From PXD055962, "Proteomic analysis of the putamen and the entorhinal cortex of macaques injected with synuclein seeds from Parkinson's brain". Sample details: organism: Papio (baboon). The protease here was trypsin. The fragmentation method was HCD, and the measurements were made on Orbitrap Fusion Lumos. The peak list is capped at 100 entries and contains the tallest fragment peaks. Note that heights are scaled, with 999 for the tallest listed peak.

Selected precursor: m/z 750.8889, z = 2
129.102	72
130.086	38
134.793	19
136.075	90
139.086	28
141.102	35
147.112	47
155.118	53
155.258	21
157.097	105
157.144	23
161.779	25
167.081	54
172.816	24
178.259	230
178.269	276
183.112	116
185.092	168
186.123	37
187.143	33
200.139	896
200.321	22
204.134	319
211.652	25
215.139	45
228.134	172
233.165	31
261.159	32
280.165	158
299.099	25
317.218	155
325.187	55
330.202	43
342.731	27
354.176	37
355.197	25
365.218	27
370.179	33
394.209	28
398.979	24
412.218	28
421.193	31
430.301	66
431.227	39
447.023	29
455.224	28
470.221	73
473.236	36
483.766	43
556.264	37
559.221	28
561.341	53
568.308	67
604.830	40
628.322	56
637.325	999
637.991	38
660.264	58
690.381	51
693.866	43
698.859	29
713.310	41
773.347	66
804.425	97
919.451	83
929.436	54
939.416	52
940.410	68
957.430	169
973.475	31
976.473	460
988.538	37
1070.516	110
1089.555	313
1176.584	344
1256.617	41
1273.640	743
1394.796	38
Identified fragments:
ion	m/z
y1 +K	147.112
y2 +G	204.134
y3 +I	317.218
y4 +L	430.301
y5 +M	561.341
y6 +E	690.381
y7 +N	804.425
y8 +D	919.451
y9 +G	976.473
y10 +L	1089.555
y11 +S	1176.584
y12 +P	1273.640
y12++	637.325
y13++ +L	693.866
b2 +NL	228.134
b3 +P	325.187
b4 +S	412.218
y1-H2O	129.102
y1-NH3	130.086
y2-H2O	186.123
y12-NH3	1256.617
y12-H2O++	628.322
b4-H2O	394.209
a2	200.139
int(PS-CO)	157.097
int(PS-H2O)	167.081
int(PS)	185.092
int(PSLG)	355.197
int(PSLGD)	470.221
Best hit: NLPSLGDNEMLIGK
Reliability: confident, 99%
PTMs: none; Theoretical neutral mass: 1499.7654 Da; Precursor mass error: -1.4 ppm; Explained intensity: 68%; Backbone bonds with an ion: 13 of 13; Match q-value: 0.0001; Protein: Solute carrier family 7 member 14 (SLC7A14, A0A096N7Z7); Position in protein: 485-498; Neutral mass: 1499.763 Da